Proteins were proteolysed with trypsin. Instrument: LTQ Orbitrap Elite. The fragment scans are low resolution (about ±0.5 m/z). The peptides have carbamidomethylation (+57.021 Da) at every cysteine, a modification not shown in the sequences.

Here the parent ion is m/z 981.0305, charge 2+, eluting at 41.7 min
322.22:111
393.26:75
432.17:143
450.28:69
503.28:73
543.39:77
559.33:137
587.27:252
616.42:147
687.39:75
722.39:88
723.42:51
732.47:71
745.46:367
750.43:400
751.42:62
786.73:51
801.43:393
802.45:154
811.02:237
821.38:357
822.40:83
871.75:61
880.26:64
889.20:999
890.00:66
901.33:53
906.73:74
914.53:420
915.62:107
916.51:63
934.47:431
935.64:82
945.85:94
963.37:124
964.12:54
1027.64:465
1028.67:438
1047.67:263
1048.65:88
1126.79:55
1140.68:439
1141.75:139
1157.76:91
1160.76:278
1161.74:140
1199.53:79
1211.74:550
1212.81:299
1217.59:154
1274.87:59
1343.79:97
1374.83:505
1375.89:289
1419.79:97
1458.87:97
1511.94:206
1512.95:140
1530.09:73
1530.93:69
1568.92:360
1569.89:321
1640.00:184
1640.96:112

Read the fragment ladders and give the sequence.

The precursor at m/z 981.0305, charge 2+, has a neutral mass of 1960.046 Da.

y ladder, read from the C-terminal end, beginning with water plus a proton (19.018):
y? 432.17: +413.15 = an unresolved gap
y? 503.28: +71.11 = A
y? 616.42: +113.14 = L/I
y? 687.39: +70.97 = A
y? 801.43: +114.04 = N
y? 914.53: +113.10 = L/I
y? 1027.64: +113.11 = L/I
y? 1140.68: +113.04 = L/I
y? 1211.74: +71.06 = A
y? 1374.83: +163.09 = Y
y? 1568.92: +194.09 = possibly G + H, or P + P
y? 1640.00: +71.08 = A
How far from the last y ion to MH+? 321.05 = an unresolved gap

b fragments, read from the N-terminus, starting with one proton (1.007):
b? 322.22: +321.21 = an unresolved gap
b? 393.26: +71.04 = A
b? 450.28: +57.02 = G
b? 587.27: +136.99 = H
b? 750.43: +163.16 = Y
b? 821.38: +70.95 = A
b? 934.47: +113.09 = L/I
b? 1047.67: +113.20 = L/I
b? 1160.76: +113.09 = L/I
b? 1274.87: +114.11 = N
b? 1458.87: +184.00 = possibly A + L/I, or P + S
b? 1530.09: +71.22 = A
Final b -> MH+ less water: 412.95 = an unresolved gap

Combined: [321.21]AGHYALLLNALA[413.15]. These steps give only the mass of each gap. I and L are not distinguished.

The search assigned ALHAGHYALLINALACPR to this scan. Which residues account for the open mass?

321.21: ALH, 321.180 by calculation
413.15: C[Carbamidomethyl]PR, 413.185 by calculation
Total: 1960.047 Da calculated, 1960.046 Da from the precursor.

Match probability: 0.99
Matched peaks: [(322.22, "b3"), (393.26, "b4"), (432.17, "y3"), (450.28, "b5"), (503.28, "y4"), (559.33, "a6"), (587.27, "b6"), (616.42, "y5"), (687.39, "y6"), (722.39, "a7"), (732.47, "b7-18"), (750.43, "b7"), (751.42, "b7 iso1"), (801.43, "y7"), (802.45, "y7 iso1"), (821.38, "b8"), (822.40, "b8 iso1"), (889.20, "y16(2+)"), (914.53, "y8"), (915.62, "y8 iso1"), (934.47, "b9"), (935.64, "b9 iso1"), (945.85, "y17(2+)"), (1027.64, "y9"), (1047.67, "b10"), (1048.65, "b10 iso1"), (1140.68, "y10"), (1141.75, "y10 iso1"), (1160.76, "b11"), (1161.74, "b11 iso1"), (1211.74, "y11"), (1212.81, "y11 iso1"), (1274.87, "b12"), (1374.83, "y12"), (1375.89, "y12 iso1"), (1458.87, "b14"), (1511.94, "y13 or b15-18"), (1530.09, "b15"), (1530.93, "b15 iso1"), (1568.92, "y14"), (1569.89, "y14 iso1"), (1640.00, "y15"), (1640.96, "y15 iso1")]